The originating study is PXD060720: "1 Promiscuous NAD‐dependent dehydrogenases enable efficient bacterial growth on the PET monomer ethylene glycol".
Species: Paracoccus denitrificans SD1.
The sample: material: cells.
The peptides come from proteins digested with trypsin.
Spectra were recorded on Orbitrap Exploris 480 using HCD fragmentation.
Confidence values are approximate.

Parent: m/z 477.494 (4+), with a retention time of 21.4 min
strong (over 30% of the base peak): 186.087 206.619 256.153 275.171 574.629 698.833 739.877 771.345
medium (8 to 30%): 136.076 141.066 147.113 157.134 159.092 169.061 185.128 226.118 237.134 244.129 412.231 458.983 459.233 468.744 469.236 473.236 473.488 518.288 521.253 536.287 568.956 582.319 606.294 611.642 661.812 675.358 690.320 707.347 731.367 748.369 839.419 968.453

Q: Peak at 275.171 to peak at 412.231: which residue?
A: The peaks are 137.060 apart, matching histidine (H) with residue mass 137.059.

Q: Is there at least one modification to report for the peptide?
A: No, none to report.

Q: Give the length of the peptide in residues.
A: The peptide has 17 residues.

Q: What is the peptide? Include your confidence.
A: GQDKEWQVRPGDVHGAK (prob. 99%)

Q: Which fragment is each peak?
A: y1 at 147.113 | W immonium at 159.092 | b2-17 at 169.061 | b2 at 186.087 | y4(2+) at 206.619 | int. VH at 237.134 | int. DK at 244.129 | y5(2+) at 256.153 | y3 at 275.171 | y4 at 412.231 | p-17(4+) at 473.236 | p-17(4+) iso1 at 473.488 | y10(2+) at 518.288 | y14(3+) at 536.287 | y15(3+) at 574.629 | y11(2+) at 582.319 | y12(2+) at 675.358 | b12-17(2+) at 690.320 | b12(2+) at 698.833 | y13-17(2+) at 731.367 | y13(2+) at 739.877 | b13(2+) at 748.369